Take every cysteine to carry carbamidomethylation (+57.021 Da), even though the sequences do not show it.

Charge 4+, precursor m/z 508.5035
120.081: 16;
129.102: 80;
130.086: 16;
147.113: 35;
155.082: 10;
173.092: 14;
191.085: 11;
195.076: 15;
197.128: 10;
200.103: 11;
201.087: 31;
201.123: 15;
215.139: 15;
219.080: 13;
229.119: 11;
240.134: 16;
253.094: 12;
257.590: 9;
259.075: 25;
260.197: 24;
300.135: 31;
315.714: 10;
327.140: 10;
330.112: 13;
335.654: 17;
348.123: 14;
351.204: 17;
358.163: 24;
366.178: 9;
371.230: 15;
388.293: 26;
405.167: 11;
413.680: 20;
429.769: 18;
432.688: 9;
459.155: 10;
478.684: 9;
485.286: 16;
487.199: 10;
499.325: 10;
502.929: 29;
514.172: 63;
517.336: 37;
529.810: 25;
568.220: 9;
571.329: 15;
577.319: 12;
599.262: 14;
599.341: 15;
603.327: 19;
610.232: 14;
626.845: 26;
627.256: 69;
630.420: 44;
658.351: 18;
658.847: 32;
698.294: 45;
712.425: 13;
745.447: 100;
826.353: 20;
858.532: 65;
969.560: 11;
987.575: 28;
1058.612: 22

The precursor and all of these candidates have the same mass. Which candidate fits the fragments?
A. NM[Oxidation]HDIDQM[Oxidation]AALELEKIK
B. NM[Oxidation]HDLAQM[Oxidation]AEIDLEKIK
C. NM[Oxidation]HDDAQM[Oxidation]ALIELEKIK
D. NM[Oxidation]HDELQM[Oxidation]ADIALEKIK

Answer: B
Match counts for b and y ions: 9 for A, 20 for B, 8 for C and 8 for D.

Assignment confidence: confident, 99%
Explained peaks:
745.447: y6
129.102: y1-H2O
627.256: b5
858.532: y7
514.172: b4
698.294: b6
630.420: y5
517.336: y4
147.113: y1
658.847: y11-NH3 2+
201.087: int(AE)
987.575: y8
388.293: y3
529.810: y9 2+
358.163: int(EID)
260.197: y2
1058.612: y9
413.680: b7 2+
826.353: b7
603.327: y10 2+
429.769: y7 2+
658.351: y11-H2O 2+
130.086: y1-NH3
485.286: y8-H2O 2+
201.123: int(DL-CO)
571.329: y10-CH4SO 2+
371.230: int(LEK)
173.092: int(AE-CO)
348.123: int(M[Oxidation]AE)
599.262: a5
610.232: b5-NH3
219.080: int(M[Oxidation]A)
330.112: int(M[Oxidation]AE-H2O)
253.094: int(HD)
969.560: y8-H2O
229.119: int(DL)
191.085: int(M[Oxidation]A-CO)
405.167: b7-NH3 2+
200.103: int(AQ)
499.325: y4-H2O
315.714: y5 2+
487.199: b8 2+
257.590: b4 2+
478.684: b8-NH3 2+
366.178: int(HDL)